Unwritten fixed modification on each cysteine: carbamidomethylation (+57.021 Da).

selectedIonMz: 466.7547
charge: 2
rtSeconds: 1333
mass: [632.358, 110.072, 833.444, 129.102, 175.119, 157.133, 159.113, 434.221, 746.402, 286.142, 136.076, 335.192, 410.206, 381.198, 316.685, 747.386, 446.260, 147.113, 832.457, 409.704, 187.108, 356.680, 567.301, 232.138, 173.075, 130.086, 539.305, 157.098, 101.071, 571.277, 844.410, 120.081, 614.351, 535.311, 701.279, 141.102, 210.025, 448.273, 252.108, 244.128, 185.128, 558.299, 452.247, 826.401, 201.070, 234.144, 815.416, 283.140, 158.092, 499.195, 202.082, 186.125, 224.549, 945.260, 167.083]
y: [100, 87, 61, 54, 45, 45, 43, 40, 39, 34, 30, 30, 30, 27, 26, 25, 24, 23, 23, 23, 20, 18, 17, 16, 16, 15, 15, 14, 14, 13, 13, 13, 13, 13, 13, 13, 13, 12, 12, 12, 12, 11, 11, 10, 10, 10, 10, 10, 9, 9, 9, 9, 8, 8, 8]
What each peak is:
m/z 147.113: y(1)
m/z 234.144: y(2)
m/z 335.192: y(3)
m/z 448.273: y(4)
m/z 535.311: y(5)
m/z 632.358: y(6)
m/z 316.685: y(6)++
m/z 746.402: y(7)
m/z 833.444: y(8)
m/z 187.108: b(2)
m/z 129.102: y(1)-H2O
m/z 130.086: y(1)-NH3
m/z 614.351: y(6)-H2O
m/z 815.416: y(8)-H2O
m/z 283.140: b(3)-H2O
m/z 159.113: a(2)
Sequence: VSNPSLTSK, probability 0.99
Mods: none | Chemical formula: C39H69N11O15 | Matched intensity: 39% | Bonds covered: 8 of 8

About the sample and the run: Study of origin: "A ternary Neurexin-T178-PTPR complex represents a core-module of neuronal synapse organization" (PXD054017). Species in the dataset: Mus musculus and Rattus norvegicus. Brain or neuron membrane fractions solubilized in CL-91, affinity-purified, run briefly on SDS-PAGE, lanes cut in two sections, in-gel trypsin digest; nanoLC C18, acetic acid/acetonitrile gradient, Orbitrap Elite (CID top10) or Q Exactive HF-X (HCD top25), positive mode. Proteins were proteolysed with trypsin.